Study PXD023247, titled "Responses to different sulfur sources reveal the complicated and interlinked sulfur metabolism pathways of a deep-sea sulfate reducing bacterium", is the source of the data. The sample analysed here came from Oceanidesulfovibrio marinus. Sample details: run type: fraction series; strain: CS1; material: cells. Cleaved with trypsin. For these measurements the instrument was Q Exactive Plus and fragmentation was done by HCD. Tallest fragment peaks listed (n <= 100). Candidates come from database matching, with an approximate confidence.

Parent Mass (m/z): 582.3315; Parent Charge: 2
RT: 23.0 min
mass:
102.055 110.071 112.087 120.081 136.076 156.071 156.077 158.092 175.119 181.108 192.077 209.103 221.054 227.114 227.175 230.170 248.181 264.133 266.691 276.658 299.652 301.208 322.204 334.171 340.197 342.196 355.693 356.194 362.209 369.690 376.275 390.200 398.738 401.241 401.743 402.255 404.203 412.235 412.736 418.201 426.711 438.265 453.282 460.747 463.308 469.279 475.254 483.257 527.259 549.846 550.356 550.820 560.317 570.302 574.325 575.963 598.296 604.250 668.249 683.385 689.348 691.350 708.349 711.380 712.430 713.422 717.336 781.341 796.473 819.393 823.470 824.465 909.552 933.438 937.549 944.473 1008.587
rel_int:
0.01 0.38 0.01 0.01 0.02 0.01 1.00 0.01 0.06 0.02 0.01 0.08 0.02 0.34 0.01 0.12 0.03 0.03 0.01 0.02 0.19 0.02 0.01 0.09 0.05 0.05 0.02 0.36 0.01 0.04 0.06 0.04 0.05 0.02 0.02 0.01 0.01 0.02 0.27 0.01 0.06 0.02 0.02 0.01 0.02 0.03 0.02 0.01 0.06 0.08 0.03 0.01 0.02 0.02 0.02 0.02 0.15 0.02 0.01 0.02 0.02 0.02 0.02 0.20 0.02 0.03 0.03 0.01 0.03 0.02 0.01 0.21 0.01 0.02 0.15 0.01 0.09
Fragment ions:
y1	156.08
y2	227.11
y3	340.20
y4	453.28
b1	390.20
b2	527.26
b3	598.30
b4	711.38
b4++	356.19
b5	824.47
b5++	412.74
b6	937.55
b6++	469.28
b7	1008.59
y2-H2O	209.10
a1	362.21
a3	570.30
a4	683.39
a5	796.47
a6	909.55
int LL	227.18
Imm-H	110.07
whole tag	230.17
Best candidate: [TMT6plex]-C[Carbamidomethyl]HALLLAH (prob. 0.99)
Mods: a TMT 6/10/11-plex tag on the N-terminus and carbamidomethylation on C1
Theoretical neutral mass: 1162.6484 Da
Explained intensity: 72%
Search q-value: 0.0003
Cleavage: one end was not made by the enzyme
Order taken from the database: none